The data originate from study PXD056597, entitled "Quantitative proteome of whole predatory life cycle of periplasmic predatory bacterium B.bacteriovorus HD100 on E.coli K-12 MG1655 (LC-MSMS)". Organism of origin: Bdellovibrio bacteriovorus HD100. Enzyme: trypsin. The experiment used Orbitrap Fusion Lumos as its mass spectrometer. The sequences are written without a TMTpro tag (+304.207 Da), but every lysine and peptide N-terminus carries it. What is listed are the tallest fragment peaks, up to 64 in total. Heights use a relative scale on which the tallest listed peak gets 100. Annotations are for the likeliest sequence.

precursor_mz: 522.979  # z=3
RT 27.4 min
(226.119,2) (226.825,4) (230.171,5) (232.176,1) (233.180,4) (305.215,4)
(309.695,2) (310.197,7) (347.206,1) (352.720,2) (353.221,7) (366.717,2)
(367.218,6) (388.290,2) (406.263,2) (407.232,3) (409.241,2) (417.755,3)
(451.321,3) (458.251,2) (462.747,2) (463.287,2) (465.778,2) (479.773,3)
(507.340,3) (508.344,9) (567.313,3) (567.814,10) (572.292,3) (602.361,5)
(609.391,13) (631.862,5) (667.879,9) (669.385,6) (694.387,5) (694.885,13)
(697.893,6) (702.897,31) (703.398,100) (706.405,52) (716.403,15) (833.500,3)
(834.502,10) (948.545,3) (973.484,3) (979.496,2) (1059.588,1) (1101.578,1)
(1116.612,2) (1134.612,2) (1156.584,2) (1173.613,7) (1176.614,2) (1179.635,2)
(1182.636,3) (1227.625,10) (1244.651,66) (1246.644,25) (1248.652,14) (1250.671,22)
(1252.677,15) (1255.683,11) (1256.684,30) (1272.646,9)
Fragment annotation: 716.403 (b4-NH3) | 609.391 (y3) | 834.502 (y5) | 508.344 (y2) | 310.197 (b3^2) | 367.218 (b4^2) | 602.361 (b3-NH3) | 305.215 (whole tag) | 451.321 (y1) | 479.773 (b6^2) | 417.755 (y5^2) | 948.545 (y6) | 407.232 (b5-NH3^2) | 406.263 (b1) | 409.241 (y5-NH3^2) | 463.287 (b2) | 1116.612 (b8) | 1059.588 (b7)
Likeliest peptide: TGRNPQTGK (near certain)
Mods: only the fixed ones
Explained intensity: 15%
Protein match: Putative DNA-binding protein HU-beta (Bd3382, Q6MI01)
Taxon: Bdellovibrio bacteriovorus
Measured neutral mass: 1565.915 Da
Order not shown by the fragments: P5-Q6